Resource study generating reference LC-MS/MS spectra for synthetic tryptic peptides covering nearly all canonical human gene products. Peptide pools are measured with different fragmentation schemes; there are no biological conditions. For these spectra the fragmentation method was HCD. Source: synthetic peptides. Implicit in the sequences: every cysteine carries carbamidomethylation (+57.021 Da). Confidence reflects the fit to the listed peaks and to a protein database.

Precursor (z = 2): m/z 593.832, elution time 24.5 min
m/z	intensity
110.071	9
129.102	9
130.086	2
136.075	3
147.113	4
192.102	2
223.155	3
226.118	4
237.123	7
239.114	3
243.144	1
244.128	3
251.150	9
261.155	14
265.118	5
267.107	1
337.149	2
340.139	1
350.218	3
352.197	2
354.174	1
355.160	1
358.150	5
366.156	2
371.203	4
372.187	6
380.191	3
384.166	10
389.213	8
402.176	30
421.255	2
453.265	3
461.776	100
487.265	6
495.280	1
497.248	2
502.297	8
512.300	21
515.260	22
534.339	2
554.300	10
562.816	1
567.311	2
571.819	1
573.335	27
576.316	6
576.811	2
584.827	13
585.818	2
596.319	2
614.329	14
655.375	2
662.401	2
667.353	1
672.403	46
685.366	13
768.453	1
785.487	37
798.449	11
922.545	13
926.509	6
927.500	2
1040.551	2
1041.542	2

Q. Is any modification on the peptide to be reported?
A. No reportable modification.

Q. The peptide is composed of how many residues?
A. A total of 10 residues.

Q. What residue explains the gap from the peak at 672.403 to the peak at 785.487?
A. Gap: 113.084 | Match: leucine or isoleucine (L/I) | Residue mass: 113.084

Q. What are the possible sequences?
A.
* YTHLVAIQNK, probability 99%

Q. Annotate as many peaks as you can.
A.
- y1, 147.113
- y2, 261.155
- y3, 389.213
- y4, 502.297
- y5, 573.335
- y6, 672.403
- y7, 785.487
- y8, 922.545
- y8++, 461.776
- y9++, 512.300
- b2, 265.118
- b3, 402.176
- b4, 515.260
- b5, 614.329
- b6, 685.366
- b7, 798.449
- b8, 926.509
- b9, 1040.551
- y1-H2O, 129.102
- y1-NH3, 130.086
- y2-H2O, 243.144
- y2-NH3, 244.128
- y3-H2O, 371.203
- y3-NH3, 372.187
- y6-NH3, 655.375
- y7-NH3, 768.453
- y8-NH3++, 453.265
- b3-H2O, 384.166
- b4-H2O, 497.248
- b5-H2O, 596.319
- b6-H2O, 667.353
- a2, 237.123
- a4, 487.265
- precursor-H2O++, 584.827
- internal HL-CO, 223.155
- internal TH, 239.114
- internal HL, 251.150
- internal HLV, 350.218
- internal THL, 352.197
- internal HLVA, 421.255
- immonium H, 110.071
- immonium Y, 136.075

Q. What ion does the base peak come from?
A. m/z 461.776 = y8++; the last 8 residues (HLVAIQNK), charge 2+.

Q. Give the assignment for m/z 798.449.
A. m/z 798.449 represents b7, namely the first 7 residues (YTHLVAI), charge 1+.

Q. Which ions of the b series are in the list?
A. b2, b3, b4, b5, b6, b7, b8 and b9.

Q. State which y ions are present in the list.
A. y1, y2, y3, y4, y5, y6, y7, y8 and y9.